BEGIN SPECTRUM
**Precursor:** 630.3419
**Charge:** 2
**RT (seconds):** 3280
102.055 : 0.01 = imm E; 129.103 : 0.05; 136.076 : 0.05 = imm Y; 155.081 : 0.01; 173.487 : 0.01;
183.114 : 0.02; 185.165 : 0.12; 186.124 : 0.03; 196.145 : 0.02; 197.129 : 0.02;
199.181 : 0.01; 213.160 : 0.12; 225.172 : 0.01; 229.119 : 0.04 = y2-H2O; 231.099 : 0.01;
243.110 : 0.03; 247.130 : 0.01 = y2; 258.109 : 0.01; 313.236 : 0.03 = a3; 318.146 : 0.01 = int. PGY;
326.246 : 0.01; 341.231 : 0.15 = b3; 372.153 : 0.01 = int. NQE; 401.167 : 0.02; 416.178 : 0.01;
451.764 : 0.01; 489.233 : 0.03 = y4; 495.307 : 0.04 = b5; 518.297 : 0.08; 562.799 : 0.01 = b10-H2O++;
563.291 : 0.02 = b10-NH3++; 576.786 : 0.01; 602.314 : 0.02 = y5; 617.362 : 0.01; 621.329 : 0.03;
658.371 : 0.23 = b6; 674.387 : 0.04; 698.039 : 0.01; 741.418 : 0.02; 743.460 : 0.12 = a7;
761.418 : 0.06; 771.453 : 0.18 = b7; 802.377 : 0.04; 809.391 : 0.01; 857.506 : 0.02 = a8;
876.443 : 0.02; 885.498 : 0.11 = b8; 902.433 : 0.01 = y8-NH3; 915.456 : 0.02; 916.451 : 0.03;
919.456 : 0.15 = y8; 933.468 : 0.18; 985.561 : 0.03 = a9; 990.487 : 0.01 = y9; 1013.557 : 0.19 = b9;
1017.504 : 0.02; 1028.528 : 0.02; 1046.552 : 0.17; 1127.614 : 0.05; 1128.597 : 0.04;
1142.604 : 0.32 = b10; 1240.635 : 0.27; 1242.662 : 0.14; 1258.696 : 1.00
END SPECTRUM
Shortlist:
1. RLAPGYINQEV: confident
Formula: C56H90N16O17
Theoretical neutral mass: 1258.6670 Da
Explained intensity: 40%
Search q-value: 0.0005
Organism: Homo sapiens

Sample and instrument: Biological source: Homo sapiens. Conditions of this sample: run type: fraction series; strain: SK-N-MC expressing HLA-A*02:01; material: cells; health: Ewing sarcoma; treatment: untreated; extract: HLA class I peptides (bb7.2 immunoprecipitation); fraction: 8. No protease was used to prepare these peptides. The instrument was Orbitrap Fusion.